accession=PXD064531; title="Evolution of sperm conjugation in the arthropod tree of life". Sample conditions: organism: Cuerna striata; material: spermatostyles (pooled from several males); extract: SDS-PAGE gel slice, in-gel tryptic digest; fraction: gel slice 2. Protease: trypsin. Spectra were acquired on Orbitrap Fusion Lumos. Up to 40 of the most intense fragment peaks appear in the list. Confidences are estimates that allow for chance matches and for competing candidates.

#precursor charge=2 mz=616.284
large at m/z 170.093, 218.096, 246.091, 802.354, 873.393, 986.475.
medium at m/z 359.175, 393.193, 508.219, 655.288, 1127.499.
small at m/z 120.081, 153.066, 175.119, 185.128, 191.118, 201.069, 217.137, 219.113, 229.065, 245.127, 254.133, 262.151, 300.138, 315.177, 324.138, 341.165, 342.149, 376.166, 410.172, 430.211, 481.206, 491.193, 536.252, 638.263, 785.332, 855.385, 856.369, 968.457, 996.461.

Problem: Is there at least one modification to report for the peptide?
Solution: No reportable modification.

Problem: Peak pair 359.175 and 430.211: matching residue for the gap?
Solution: Between the peaks lies a gap of 71.036, matching alanine (A), for which the residue mass is 71.037.

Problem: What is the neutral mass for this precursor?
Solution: Result 1230.553 Da; calc: (m/z − 1.00728) × 2.

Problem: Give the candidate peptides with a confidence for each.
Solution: NMIAFFDMSR - high

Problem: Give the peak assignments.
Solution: imm F 120.081 | y1 175.119 | int IA 185.128 | int AF-CO 191.118 | a2 218.096 | int AF 219.113 | b2-NH3 229.065 | y2-NH3 245.127 | b2 246.091 | y2 262.151 | b3-H2O 341.165 | b3-NH3 342.149 | b3 359.175 | y3-NH3 376.166 | y3 393.193 | int FFD 410.172 | b4 430.211 | int AFFD 481.206 | y4-NH3 491.193 | y4 508.219 | y5-NH3 638.263 | y5 655.288 | y6-NH3 785.332 | y6 802.354 | y7-H2O 855.385 | y7-NH3 856.369 | y7 873.393 | y8 986.475

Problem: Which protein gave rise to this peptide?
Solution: H(+)-transporting two-sector ATPase (g.32262, A0A1B6FP67, Cuerna arida), residues 159 to 168 (other genes whose proteins hold it: 1).